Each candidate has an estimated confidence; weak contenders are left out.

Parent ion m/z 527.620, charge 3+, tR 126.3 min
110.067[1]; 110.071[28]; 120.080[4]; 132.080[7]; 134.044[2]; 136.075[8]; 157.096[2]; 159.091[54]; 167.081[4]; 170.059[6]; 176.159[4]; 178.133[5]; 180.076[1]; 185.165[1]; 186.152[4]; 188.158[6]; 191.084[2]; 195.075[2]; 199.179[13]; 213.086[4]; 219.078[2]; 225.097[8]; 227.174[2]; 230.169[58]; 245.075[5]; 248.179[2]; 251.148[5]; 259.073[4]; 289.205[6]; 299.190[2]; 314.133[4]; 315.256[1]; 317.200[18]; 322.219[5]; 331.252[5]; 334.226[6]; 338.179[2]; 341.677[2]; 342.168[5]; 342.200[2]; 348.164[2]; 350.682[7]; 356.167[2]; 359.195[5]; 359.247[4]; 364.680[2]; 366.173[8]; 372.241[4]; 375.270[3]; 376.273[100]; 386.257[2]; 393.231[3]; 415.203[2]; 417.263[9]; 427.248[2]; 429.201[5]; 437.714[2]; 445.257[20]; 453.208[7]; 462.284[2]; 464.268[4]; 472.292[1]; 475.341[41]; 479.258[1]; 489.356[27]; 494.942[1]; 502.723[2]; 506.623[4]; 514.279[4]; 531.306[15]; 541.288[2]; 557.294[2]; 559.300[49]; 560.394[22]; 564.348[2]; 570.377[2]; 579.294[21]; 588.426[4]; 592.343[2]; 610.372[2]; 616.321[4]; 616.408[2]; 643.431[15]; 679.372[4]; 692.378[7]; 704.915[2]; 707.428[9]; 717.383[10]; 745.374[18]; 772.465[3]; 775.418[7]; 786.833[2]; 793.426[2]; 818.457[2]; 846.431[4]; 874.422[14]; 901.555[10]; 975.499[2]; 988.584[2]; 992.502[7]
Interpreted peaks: y1+ +K[+229.1629] (376.273), y2+ +I (489.356), y3+ +A (560.394), y4+ +M[+15.9949] (707.428), b1+ +[+229.1629]-S (317.200), b2+ +Q (445.257), b3+ +N (559.300), b4+ +W (745.374), b5+ +E (874.422), y1-NH3+ (359.247), y4-CH4SO+ (643.431), y5-H2O+ (818.457), b2-H2O+ (427.248), b3-H2O+ (541.288), a1+ (289.205), a2+ (417.263), a3+ (531.306), a4+ (717.383), int M[+15.9949]A-CO (191.084), int M[+15.9949]A (219.078), immonium W (159.091), cleaved tag (230.169)
Proposed sequence: [+229.1629]-SQNWEM[+15.9949]AIK[+229.1629]
Estimated probability: 0.99
Other possibilities: -
PTMs: a TMT 6/10/11-plex tag on the N-terminus, oxidation on M6 and a TMT 6/10/11-plex tag on K9
Chemical formula: C64[13C]8H115N15[15N]2O20S
Calculated mass: 1579.8434 Da
Intensity explained: 55%
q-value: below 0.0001
Order taken from the database: none

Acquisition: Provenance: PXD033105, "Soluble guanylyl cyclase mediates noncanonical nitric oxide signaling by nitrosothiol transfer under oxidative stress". Organisms in this study: Mus musculus and Rattus norvegicus. Enzyme: trypsin. Instrument = Q Exactive HF.